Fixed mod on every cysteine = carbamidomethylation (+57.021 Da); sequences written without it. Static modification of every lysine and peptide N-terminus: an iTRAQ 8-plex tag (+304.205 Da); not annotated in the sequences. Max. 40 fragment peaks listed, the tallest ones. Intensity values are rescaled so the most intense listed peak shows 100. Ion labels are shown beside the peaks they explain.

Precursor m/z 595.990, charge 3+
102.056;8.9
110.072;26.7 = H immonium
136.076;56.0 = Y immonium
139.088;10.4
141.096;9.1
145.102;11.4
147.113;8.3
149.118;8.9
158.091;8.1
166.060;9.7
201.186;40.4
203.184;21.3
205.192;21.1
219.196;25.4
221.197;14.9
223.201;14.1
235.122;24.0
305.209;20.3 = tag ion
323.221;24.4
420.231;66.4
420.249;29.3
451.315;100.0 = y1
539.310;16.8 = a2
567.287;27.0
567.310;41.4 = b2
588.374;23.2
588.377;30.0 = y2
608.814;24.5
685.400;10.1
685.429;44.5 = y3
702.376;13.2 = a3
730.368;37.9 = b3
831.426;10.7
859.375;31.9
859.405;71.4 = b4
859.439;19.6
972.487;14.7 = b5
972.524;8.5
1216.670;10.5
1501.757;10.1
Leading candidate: DFYELEPHK, probability 0.99
PTMs: only the fixed ones
Calculated mass: 1784.9559 Da
Cleavages seen: 7 of 8
Order not fixed by the main ion series: D1-F2

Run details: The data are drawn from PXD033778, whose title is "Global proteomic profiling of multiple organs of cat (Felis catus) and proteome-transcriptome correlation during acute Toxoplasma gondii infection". Taxon: Felis catus. Recorded for this sample: time: 7 days post-infection. Digested with trypsin. The mass spectrometer used for acquisition was TripleTOF 5600.